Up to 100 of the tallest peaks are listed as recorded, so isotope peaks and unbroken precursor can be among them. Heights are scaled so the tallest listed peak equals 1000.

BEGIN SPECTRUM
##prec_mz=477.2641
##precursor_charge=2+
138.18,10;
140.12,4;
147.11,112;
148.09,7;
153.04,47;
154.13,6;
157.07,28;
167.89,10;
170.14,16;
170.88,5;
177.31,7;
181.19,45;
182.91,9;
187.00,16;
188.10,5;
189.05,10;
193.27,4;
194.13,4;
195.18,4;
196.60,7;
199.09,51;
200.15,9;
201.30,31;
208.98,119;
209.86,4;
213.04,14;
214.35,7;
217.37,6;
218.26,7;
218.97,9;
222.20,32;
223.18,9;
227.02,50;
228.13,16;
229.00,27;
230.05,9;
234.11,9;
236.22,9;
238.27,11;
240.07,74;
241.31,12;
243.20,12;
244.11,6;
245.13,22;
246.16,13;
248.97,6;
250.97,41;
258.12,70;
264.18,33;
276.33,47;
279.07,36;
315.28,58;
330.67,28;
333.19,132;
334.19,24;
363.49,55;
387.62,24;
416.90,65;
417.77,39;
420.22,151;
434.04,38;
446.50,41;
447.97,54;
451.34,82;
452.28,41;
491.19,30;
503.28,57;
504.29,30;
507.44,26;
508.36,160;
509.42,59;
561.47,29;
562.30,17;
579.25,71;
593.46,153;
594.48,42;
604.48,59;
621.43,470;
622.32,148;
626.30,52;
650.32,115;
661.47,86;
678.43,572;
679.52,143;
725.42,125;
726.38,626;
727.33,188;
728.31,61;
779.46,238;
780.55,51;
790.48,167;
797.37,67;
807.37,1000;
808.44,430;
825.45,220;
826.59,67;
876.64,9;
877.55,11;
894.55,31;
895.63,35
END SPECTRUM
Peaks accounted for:
- 147.11: y1+
- 333.19: y3+
- 503.28: y5+
- 650.32: y6+
- 797.37: y7+
- 451.34: b3+
- 508.36: b4+
- 621.43: b5+
- 678.43: b6+
- 807.37: b7+
- 258.12: y2-H2O+
- 315.28: y3-H2O+
- 491.19: b4-NH3+
- 604.48: b5-NH3+
- 661.47: b6-NH3+
- 790.48: b7-NH3+
- 593.46: a5+
- 779.46: y7-H2O+ or a7+
- 509.42: b4+ iso1
- 622.32: b5+ iso1
- 679.52: b6+ iso1
- 808.44: b7+ iso1
Best candidate: RFFGLGEK, probability 99%
Modifications: none
Precursor mass error: +0.6 ppm
Explained intensity: 58%
Bond coverage: 7 of 7
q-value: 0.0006
Source protein: Nucleoid occlusion protein (noc, P37524)
Position in protein: 7-14
Organism: Bacillus subtilis
Cleavage: one end was not made by the enzyme
Residues the ladder does not order: none

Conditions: Biological source: Bacillus subtilis subsp. subtilis str. 168. The study looks for new ribosome rescue factors in Bacillus subtilis and identifies YlmH as a ribosome-associated quality control factor. Proteomics of anti-FLAG pull-downs (YlmH-FLAG, other tagged proteins and an untagged control) confirmed that YlmH co-purifies with 50S ribosomal subunit proteins. The sample: strain: 168; material: cells; medium: LB; extract: anti-FLAG affinity pull-down, in-gel tryptic digest. Proteolysis: trypsin. The experiment used Q Exactive Plus as its mass spectrometer. Fragment m/z values are accurate only to about 0.5.